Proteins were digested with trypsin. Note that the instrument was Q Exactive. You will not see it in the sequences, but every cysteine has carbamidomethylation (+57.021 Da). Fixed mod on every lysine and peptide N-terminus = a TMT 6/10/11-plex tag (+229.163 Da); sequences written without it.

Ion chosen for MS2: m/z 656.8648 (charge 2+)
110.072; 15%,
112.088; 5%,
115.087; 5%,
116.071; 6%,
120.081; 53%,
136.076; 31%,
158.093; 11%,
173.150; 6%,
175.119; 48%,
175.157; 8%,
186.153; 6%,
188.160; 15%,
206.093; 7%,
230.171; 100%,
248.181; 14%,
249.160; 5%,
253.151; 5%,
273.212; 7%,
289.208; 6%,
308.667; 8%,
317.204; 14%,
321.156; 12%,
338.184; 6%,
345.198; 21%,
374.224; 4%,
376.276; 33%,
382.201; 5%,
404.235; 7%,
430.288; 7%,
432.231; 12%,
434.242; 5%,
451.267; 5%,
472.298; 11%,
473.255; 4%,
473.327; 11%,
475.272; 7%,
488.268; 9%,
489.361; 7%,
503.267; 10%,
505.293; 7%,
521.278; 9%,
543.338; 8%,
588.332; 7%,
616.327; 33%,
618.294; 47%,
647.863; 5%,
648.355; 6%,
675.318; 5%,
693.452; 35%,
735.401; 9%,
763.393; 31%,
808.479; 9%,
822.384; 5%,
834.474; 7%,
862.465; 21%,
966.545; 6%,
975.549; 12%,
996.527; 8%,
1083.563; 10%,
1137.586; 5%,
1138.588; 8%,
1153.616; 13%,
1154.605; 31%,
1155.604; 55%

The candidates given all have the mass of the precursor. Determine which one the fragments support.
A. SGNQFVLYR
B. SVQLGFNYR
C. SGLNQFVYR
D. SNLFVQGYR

A. Match counts for b and y ions: 11 for A, 6 for B, 7 for C and 6 for D.

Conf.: high
Peak annotations: 112.088 immonium R-NH3, 120.081 immonium F, 136.076 immonium Y, 158.093 y1-NH3, 175.119 y1, 230.171 cleaved tag, 289.208 a1, 317.204 b1, 321.156 y2-NH3, 338.184 y2, 374.224 b2, 434.242 y3-NH3, 451.267 y3, 488.268 b3, 588.332 a4, 616.327 b4, 647.863 parent-H2O^2, 648.355 parent-NH3^2, 735.401 a5, 763.393 b5, 834.474 a6, 862.465 b6, 975.549 b7, 996.527 y8
Apparently also in the isolation window: DSADGFLK (2+), giving 376.276 y1, 432.231 b2, 489.361 y2, 503.267 b3, 618.294 b4, 675.318 b5, 693.452 y4, 808.479 y5, 822.384 b6, 966.545 y7